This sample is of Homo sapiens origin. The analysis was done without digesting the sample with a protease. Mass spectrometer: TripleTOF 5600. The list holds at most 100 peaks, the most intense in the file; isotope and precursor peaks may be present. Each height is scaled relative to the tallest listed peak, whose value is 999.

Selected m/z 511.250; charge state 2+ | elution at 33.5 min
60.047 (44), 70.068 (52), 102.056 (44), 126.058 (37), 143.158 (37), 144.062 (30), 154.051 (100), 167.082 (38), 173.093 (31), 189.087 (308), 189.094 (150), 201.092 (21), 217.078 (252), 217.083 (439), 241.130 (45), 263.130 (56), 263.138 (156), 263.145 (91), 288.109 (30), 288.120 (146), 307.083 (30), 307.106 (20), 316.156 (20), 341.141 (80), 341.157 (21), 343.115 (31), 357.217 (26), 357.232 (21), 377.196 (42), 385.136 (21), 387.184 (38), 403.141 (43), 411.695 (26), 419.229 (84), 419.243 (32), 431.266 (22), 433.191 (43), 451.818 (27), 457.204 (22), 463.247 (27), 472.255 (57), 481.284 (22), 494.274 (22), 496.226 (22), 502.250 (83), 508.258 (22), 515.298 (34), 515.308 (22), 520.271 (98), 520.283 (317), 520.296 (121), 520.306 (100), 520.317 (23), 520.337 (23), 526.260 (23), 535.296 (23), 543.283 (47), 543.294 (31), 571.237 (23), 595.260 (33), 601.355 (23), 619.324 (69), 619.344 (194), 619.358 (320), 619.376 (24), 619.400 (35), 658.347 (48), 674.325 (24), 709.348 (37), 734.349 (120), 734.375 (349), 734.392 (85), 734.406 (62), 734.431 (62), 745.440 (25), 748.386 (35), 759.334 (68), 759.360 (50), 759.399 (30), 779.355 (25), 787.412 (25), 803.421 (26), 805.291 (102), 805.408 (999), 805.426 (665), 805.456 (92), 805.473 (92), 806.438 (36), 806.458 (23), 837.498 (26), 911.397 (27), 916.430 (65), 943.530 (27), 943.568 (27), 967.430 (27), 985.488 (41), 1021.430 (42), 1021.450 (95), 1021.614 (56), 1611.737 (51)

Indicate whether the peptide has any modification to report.
No.

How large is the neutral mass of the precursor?
Mass (neutral) 1020.485 Da, computed as (m/z − 1.00728) × 2.

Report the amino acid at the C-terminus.
Phenylalanine, symbol F.

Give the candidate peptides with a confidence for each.
SEADVTRPF
Confidence: 0.99

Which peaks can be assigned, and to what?
70.07 imm P | 102.06 imm E | 189.09 a2 | 217.08 b2 | 263.14 y2 | 288.12 b3 | 385.14 b4-H2O | 387.18 int ADVT | 403.14 b4 | 419.24 y3 | 472.26 int DVTR | 502.25 precursor-H2O 2+ | 520.28 y4 | 601.36 y5-H2O | 619.36 y5 | 734.38 y6 | 759.36 b7 | 787.41 y7-H2O | 805.43 y7

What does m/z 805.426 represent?
m/z 805.426 = y7; the last 7 residues (ADVTRPF), charge 1+.

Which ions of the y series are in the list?
y2, y3, y4, y5, y6 and y7.

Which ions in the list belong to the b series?
b2, b3, b4 and b7.